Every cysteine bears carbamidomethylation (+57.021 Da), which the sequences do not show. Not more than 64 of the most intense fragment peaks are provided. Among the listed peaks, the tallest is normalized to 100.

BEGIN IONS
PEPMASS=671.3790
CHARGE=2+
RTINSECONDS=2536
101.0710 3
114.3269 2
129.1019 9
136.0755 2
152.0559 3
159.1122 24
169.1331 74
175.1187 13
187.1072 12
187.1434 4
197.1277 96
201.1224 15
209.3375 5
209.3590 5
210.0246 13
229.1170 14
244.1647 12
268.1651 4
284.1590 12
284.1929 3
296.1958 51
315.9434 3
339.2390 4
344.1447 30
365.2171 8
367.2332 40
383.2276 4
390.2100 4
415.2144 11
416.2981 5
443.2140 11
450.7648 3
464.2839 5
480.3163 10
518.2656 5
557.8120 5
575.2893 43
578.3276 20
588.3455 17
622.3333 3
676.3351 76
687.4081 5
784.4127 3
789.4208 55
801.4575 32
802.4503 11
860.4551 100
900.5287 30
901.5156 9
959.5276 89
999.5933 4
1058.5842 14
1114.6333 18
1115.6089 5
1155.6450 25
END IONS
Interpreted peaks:
y1 +R 175.1187
y3 +QS 390.2100
y4 +Q 518.2656
y5 +G 575.2893
y6 +T 676.3351
y7 +I 789.4208
y8 +A 860.4551
y9 +V 959.5276
y10 +V 1058.5842
y11 +P 1155.6450
y11++ 578.3276
b2 +SV 187.1072
b3 +P 284.1590
b4 +V 383.2276
b4-H2O 365.2171
b5-H2O 464.2839
a2 159.1122
internal VP-CO 169.1331
internal VP 197.1277
internal VPV 296.1958
internal PVVA 367.2332
internal PVVAI 480.3163
immonium Q 101.0710
Best match: SVPVVAITGQQSR (confident)
PTMs: none; Intensity explained: 72%; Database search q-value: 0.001; Protein match: Acetolactate synthase (RAM_08560, A0A9R0NT73); Position in protein: 92-104; Precursor neutral mass: 1340.743 Da

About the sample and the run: Sample organism: Amycolatopsis mediterranei S699. Sample conditions: material: cells. The enzyme used for digestion was trypsin. Acquisition instrument: Q Exactive.